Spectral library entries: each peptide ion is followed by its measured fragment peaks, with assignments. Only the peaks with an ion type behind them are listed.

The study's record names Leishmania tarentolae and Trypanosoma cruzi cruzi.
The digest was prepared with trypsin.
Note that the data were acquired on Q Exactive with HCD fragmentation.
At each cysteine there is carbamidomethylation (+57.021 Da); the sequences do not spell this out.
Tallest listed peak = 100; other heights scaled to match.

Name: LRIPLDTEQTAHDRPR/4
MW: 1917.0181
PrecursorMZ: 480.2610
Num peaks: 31
175.119 13 y1+
183.149 9 internal IP-CO
201.123 61 internal LD-CO
203.102 9 internal TE-CO
211.144 5 internal IP
217.082 6 internal DT
229.118 11 internal LD
231.097 6 internal TE
240.667 8 b4++
253.166 24 b2-NH3+
270.192 37 b2+
272.173 16 y2+
326.172 12 internal PLD
340.682 5 y5++
355.280 11 a3+
376.202 6 y6++
383.276 100 b3+
426.726 21 y7++
428.272 30 y3+
482.243 18 y8-NH3++
490.754 33 y8++
546.270 10 y9-H2O++
555.275 23 y9++
565.417 13 a5+
593.414 26 b5+
605.800 21 y10++
654.308 8 y11-H2O++
663.315 25 y11++
708.440 46 b6+
791.479 10 b7-H2O+
809.484 9 b7+
Conf.: 0.99

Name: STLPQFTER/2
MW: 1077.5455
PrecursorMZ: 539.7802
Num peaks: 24
84.045 1 immonium E-H2O
86.097 100 immonium L/I
101.071 2 immonium Q
161.092 10 a2+
171.076 18 b2-H2O+
175.119 10 y1+
183.149 2 internal LP-CO
189.087 18 b2+
198.124 3 internal PQ-CO
211.144 1 internal LP
226.119 17 internal PQ
284.160 18 b3-H2O+
304.161 1 y2+
373.188 2 internal PQF
380.682 1 y6-NH3++
389.199 8 y6++
405.209 4 y3+
535.252 1 y4-NH3+
552.278 17 y4+
663.310 2 y5-NH3+
680.336 13 y5+
760.367 2 y6-NH3+
777.390 75 y6+
890.475 7 y7+
Conf.: 0.99